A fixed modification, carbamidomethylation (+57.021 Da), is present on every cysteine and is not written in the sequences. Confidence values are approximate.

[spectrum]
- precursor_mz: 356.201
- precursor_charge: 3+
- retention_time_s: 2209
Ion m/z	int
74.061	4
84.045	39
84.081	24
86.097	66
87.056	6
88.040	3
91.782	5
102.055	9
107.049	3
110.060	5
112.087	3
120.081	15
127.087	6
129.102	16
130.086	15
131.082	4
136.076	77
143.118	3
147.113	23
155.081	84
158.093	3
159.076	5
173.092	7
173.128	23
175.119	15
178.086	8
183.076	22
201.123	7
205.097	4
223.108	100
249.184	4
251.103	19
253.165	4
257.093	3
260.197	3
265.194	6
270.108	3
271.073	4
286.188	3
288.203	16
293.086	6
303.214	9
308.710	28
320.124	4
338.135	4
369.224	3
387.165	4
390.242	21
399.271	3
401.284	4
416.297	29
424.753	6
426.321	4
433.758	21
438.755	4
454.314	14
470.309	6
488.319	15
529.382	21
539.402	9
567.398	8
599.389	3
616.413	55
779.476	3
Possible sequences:
#1 EASYSLIRK (0.99)
PTMs: none
Molecular formula: C47H79N13O15
Calculated monoisotopic mass: 1065.5819 Da
Protein: Heterochromatin protein 1-binding protein 3 (Hp1bp3, Q3TEA8)
Neutral mass: 1065.581 Da
Stretches of unproven order: E1-A2
Assignments: internal SY-CO (223.108), immonium Y (136.076), immonium L/I (86.097), y5 (616.413), immonium E-H2O (84.045), y3 (416.297), y5²⁺ (308.710), immonium K-NH3 (84.081), internal SL-CO (173.128), y1 (147.113), b2-H2O (183.076), y6²⁺ (390.242), y7²⁺ (433.758), y4 (529.382), internal SY (251.103), y1-H2O (129.102), y1-NH3 (130.086), y2 (303.214), a1 (102.055), a2 (173.092), internal SL (201.123), y4²⁺ (265.194), y7-H2O²⁺ (424.753), internal SLIR (470.309), internal AS (159.076), internal AS-CO (131.082), internal SYS-H2O (320.124), y1²⁺ (74.061), internal SYS (338.135), y5-NH3 (599.389), b3-H2O (270.108), y2-NH3 (286.188), y6 (779.476), y3-NH3 (399.271), immonium R-NH3 (112.087)

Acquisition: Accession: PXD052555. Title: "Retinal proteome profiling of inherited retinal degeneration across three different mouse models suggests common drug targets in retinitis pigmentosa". The sample was obtained from Mus musculus. Retinal proteomes of inherited retinal degeneration mouse models were compared with age- and sex-matched wild-type mice to find shared disease pathways and possible drug targets in retinitis pigmentosa. This set holds the rd10 cohort reared in darkness to postnatal day 28, then moved to cyclic light and sampled at postnatal day 38, with 6 rd10 and 6 wild-type retinas analysed by data-dependent acquisition. Conditions of this sample: material: retina; genotype: wild type; health: healthy; time: postnatal day 38; setting: dark rearing to postnatal day 28, then cyclic light rearing for 9 days; sex: female. The sample was digested using trypsin. Instrument: Q Exactive, HCD.